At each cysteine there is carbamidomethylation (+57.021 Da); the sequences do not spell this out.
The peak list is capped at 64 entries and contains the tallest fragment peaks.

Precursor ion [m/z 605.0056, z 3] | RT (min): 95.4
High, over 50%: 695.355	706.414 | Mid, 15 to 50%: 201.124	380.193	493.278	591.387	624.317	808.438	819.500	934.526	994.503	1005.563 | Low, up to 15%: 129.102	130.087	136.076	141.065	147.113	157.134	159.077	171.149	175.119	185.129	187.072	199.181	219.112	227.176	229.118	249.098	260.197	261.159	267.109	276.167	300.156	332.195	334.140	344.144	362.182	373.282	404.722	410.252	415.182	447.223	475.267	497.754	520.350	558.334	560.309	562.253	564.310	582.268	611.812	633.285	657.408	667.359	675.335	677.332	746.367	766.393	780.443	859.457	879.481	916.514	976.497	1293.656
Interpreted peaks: y1 +K (147.113), y2 +I (260.197), y3 +L (373.282), y4 +F (520.350), y5 +A (591.387), y6 +D (706.414), y7 +L (819.500), y7 2+ (410.252), y8 +D (934.526), y9 +A (1005.563), b2 +EH (267.109), b3 +L (380.193), b4 +L (493.278), b5 +M (624.317), b6 +A (695.355), b7 +L (808.438), b7 2+ (404.722), b8 +A (879.481), b9 +D (994.503), b9 2+ (497.754), b11 2+ +LD (611.812), b12 +A (1293.656), y1-H2O (129.102), y1-NH3 (130.087), y8-H2O (916.514), b2-H2O (249.098), b3-H2O (362.182), b4-H2O (475.267), b9-H2O (976.497), a6 (667.359), a7 (780.443), internal AL-CO (157.134), internal AD-CO (159.077), internal AL (185.129), internal AD (187.072), internal LL-CO (199.181), internal DL-CO (201.124), internal AF (219.112), internal LL (227.176), internal DL (229.118), internal FL (261.159), internal LAD (300.156), internal AFL (332.195), internal DAF (334.140), internal DLD (344.144), internal ADLD (415.182), internal LDAF (447.223)
Potential peptides: {"EHLLMALADLDAFLIK": "99%"}
Modified residues: none; Elemental formula: C84H137N19O23S; Calculated mass: 1811.9855 Da; Bond coverage: 14 of 15; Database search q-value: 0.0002; Protein: Basement membrane-specific heparan sulfate proteoglycan core protein (WBGene00099475, A0A8R1YA67); Location: 1790-1805; Taxon: Pristionchus pacificus; Order not fixed by the main ion series: E1-H2

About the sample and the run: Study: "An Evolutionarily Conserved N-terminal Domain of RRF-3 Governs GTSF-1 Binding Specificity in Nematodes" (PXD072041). Species in the dataset: Caenorhabditis briggsae and Pristionchus pacificus. Recorded for this sample: material: whole animals (gravid adults); genotype: wild type; treatment: IgG control (rabbit IgG); time: adult; extract: immunoprecipitation. Digestion enzyme: trypsin. Instrument and fragmentation method: Q Exactive Plus, HCD.